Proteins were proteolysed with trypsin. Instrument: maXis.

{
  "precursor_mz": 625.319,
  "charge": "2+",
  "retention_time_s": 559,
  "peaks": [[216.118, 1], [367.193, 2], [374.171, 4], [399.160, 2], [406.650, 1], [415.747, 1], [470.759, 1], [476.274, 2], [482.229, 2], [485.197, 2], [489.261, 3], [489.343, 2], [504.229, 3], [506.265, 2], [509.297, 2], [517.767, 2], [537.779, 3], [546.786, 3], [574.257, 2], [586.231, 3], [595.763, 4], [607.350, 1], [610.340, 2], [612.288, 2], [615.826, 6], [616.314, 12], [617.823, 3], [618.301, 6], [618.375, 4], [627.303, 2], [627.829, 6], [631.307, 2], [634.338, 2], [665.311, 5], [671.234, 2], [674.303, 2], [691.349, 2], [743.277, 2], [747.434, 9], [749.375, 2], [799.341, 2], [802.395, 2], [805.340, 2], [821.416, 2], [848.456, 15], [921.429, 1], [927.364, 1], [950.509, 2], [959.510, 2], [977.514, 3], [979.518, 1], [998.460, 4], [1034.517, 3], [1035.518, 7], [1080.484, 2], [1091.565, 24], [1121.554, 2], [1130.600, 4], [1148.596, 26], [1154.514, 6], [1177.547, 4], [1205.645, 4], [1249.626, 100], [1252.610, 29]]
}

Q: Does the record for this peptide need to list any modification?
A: No modifications to list.

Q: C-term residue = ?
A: K, that is, lysine.

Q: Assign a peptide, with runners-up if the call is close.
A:
  TGGGETEETLKK (0.99)

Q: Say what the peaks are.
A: 485.197 [b(6)-H2O] | 489.261 [y(8)++] | 489.343 [y(4)] | 517.767 [y(9)++] | 537.779 [y(10)-NH3++] | 616.314 [precursor-H2O++] | 618.375 [y(5)] | 743.277 [b(8)-H2O] | 747.434 [y(6)] | 848.456 [y(7)] | 959.510 [y(8)-H2O] | 977.514 [y(8)] | 1034.517 [y(9)] | 1091.565 [y(10)] | 1148.596 [y(11)] | 1249.626 [precursor]

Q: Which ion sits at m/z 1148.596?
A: That's y(11) at m/z 1148.596, in other words the last 11 residues (GGGETEETLKK), charge 1+.

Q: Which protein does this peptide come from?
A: Periostin (POSTN, Q15063), residues 767 to 778.

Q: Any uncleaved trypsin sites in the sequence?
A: Count: 1. Location: after K11.